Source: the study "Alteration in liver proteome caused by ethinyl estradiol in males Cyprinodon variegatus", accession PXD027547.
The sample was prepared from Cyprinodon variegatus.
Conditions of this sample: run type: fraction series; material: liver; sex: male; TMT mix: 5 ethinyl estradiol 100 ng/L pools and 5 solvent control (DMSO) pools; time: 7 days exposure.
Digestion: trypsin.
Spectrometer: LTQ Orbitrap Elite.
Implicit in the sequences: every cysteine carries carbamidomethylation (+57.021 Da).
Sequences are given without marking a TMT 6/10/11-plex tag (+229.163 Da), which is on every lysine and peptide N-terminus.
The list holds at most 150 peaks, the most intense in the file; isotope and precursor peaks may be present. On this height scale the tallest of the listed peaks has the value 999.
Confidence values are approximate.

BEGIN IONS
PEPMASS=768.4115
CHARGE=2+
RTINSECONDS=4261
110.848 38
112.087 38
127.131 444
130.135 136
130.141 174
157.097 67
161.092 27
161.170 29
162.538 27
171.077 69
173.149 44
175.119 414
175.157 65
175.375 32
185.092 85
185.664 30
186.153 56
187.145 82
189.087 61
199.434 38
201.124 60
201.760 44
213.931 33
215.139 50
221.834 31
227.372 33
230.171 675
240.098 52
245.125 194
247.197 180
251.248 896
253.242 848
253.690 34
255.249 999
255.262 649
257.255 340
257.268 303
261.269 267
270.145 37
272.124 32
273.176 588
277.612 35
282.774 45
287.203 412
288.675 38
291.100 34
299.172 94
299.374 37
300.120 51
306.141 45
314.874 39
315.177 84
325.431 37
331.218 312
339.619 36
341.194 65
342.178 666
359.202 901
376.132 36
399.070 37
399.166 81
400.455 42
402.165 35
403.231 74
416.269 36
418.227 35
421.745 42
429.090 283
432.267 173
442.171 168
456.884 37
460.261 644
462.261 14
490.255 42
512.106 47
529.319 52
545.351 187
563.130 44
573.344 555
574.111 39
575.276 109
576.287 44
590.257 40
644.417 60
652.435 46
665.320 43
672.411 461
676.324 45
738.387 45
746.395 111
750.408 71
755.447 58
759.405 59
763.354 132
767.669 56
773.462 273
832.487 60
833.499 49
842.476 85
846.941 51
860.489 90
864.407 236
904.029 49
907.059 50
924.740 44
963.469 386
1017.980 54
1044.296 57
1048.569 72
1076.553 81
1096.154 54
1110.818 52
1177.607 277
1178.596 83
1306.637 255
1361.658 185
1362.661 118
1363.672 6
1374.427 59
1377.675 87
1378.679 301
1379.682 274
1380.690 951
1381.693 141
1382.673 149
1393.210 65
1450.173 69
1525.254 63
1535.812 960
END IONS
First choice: ETIVTSTSEPSR (0.95)
Modifications: only the fixed ones
Molecular formula: C61[13C]4H111N16[15N]O25
Mass error: +2.8 ppm
Intensity explained: 42%
Bond coverage: 9 of 11
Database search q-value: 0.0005
Protein: Glucosidase 2 subunit beta (A0A3Q2E7R0)
Position in protein: 494-505
Protein's organism: Cyprinodon variegatus
Neutral mass: 1534.808 Da
Order not shown by the fragments: E1-T2, P10-S11
Annotated peaks: 112.087 = R-NH3 immonium | 127.131 = reporter | 130.135 = reporter | 130.141 = reporter | 175.119 = y1 | 230.171 = cleaved tag | 245.125 = y2-NH3 | 331.218 = a1 | 341.194 = y3-H2O | 342.178 = y3-NH3 | 359.202 = y3 | 432.267 = a2 | 460.261 = b2 | 545.351 = a3 | 573.344 = b3 | 575.276 = y5 | 644.417 = a4 | 672.411 = b4 | 676.324 = y6 | 755.447 = b5-H2O | 759.405 = p-H2O^2 | 763.354 = y7 | 773.462 = b5 | 842.476 = b6-H2O | 860.489 = b6 | 864.407 = y8 | 963.469 = y9 | 1048.569 = b8 | 1076.553 = y10 | 1177.607 = b9 | 1535.812 = p